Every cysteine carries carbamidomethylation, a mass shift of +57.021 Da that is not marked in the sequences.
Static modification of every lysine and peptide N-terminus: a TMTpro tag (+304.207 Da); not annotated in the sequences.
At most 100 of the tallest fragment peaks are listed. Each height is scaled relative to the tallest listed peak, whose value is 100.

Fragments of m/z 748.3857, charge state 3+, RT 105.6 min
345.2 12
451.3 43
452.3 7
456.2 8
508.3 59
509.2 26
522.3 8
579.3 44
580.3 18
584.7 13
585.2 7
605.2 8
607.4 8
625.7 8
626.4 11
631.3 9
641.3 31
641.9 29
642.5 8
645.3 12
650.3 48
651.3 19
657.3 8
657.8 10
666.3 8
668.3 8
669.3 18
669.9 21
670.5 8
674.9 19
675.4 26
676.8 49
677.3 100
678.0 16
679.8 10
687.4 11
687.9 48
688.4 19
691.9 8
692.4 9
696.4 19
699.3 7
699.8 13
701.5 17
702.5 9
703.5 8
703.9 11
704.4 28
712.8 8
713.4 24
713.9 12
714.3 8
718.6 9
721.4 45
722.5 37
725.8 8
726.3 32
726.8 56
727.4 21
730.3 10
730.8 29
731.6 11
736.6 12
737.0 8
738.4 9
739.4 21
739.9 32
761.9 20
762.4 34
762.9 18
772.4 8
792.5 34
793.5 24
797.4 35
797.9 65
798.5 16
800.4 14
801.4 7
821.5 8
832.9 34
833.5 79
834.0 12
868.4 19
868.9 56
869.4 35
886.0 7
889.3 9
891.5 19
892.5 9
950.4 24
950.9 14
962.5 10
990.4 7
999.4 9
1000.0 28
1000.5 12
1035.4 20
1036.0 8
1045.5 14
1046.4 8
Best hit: SAGM[Oxidation]AWEDLAVAAAAYVAR (90%)
PTMs: oxidation on M4; Chemical formula: C93[13C]7H156N24[15N]2O30S; Theoretical neutral mass: 2242.1377 Da; Precursor mass error: -1.1 ppm; Explained intensity: 33%; Bonds covered: 10 of 18; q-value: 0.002; Taxon: Streptomyces formicae; Precursor neutral mass: 2242.135 Da
Fragment annotation:
508.3: y4
868.9: b15++
726.8: b11++
676.8: b10++
650.3: y6
721.4: y7
579.3: y5
797.4: b13++
792.5: y8
832.9: b14++
641.3: b9++
704.4: y7-NH3
509.2: y4 isotope
761.9: b12++
891.5: y9
651.3: y6 isotope
580.3: y5 isotope
345.2: y3
962.5: y10
892.5: y9 isotope
999.4: b17++
738.4: b5
990.4: b17-H2O++

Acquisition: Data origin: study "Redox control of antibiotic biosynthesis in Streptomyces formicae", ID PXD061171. The origin of the sample is Streptomyces formicae. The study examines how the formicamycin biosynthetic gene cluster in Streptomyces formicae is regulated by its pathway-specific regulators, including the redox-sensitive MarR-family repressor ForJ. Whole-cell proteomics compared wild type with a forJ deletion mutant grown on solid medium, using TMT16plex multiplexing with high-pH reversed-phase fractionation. Sample conditions: material: whole-cell biomass; medium: SFM agar; time: 5 days growth. Enzymatic digestion was performed using trypsin. Instrument and fragmentation method: Orbitrap Eclipse, CID. Low-resolution MS/MS; allow 0.5 m/z on fragment masses.